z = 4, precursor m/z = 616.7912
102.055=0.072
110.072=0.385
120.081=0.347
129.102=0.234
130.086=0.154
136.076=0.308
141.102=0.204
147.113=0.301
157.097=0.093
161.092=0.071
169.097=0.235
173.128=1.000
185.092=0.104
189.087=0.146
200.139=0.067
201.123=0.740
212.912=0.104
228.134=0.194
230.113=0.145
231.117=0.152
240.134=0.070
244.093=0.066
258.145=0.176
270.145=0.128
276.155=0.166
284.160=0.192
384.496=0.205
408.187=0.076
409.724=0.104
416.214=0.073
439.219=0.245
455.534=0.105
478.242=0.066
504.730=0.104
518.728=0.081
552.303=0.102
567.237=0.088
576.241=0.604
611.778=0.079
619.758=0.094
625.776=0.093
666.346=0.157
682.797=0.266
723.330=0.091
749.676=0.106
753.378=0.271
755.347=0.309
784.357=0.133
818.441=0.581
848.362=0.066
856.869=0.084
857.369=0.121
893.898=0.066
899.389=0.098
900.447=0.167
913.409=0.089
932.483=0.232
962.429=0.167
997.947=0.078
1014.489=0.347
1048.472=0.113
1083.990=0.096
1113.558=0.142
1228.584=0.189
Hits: {"ISPATAHEEYHDVNFSNLYEK": "99%"}
Formula: C110H158N28O37
Theoretical neutral mass: 2463.1343 Da
Error: +0.6 ppm
Intensity explained: 63%
Cleavages seen: 17 of 20
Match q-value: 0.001
Peak labels: a(2) (173.128); b(2) (201.123); imm H (110.072); imm F (120.081); y(8) (1014.489); y(19)(3+) (755.347); imm Y (136.076); y(1) (147.113); y(6) (753.378); y(3) (439.219); PA internal (169.097); y(1)-18 (129.102); PA-28 internal (141.102); NL internal (228.134); y(10) (1228.584); y(2)-18 (258.145); y(15)(2+) (962.429); y(7) (900.447); y(2) (276.155); y(5) (666.346); y(1)-17 (130.086); y(9) (1113.558); y(20)(3+) (784.357); PAT internal (270.145); y(17)(2+) (1048.472); SP internal (185.092); y(4) (552.303); y(18)(2+) (1083.990); SP-28 internal (157.097); y(16)(2+) (997.947); imm E (102.055); NL-28 internal (200.139); PATAH internal (478.242); y(14)(2+) (893.898)

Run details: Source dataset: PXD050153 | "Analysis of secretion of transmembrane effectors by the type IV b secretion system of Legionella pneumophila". Species of origin: Legionella pneumophila. The proteins underwent trypsin digestion. How were the spectra acquired? On Q Exactive, using HCD.